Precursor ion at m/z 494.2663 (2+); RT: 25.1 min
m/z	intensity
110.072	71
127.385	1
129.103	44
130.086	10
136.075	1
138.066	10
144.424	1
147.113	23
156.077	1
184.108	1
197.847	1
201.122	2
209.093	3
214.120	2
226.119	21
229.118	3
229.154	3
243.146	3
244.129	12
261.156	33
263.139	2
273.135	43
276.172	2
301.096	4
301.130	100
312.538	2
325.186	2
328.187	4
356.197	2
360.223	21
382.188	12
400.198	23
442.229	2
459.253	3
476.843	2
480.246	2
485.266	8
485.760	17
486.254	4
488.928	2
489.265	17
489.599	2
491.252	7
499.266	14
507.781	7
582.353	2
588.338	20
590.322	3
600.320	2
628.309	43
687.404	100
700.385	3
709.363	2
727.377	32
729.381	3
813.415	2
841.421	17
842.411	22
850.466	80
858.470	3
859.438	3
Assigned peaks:
147.113 y1 +K
261.156 y2 +N
360.223 y3 +V
489.265 y4 +E
588.338 y5 +V
687.404 y6 +V
850.466 y7 +Y
301.130 b2 +HY
400.198 b3 +V
499.266 b4 +V
628.309 b5 +E
727.377 b6 +V
841.421 b7 +N
129.103 y1-H2O
130.086 y1-NH3
243.146 y2-H2O
244.129 y2-NH3
382.188 b3-H2O
709.363 b6-H2O
273.135 a2
485.266 prec-H2O 2+
201.122 internal-VE-CO
214.120 internal-VN
229.118 internal-VE
263.139 internal-YV
328.187 internal-VVE
442.229 internal-VEVN
491.252 internal-YVVE
110.072 immonium H
136.075 immonium Y
Best hit: HYVVEVNK
Match confidence: firm
Not ruled out: -
Mods: none
Elemental formula: C45H70N12O13
Calculated monoisotopic mass: 986.5185 Da
Error: -0.5 ppm
Bond coverage: 7 of 7
Protein's organism: Homo sapiens
Order taken from the database: none

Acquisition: The sample comes from Homo sapiens. Dissociation method: HCD.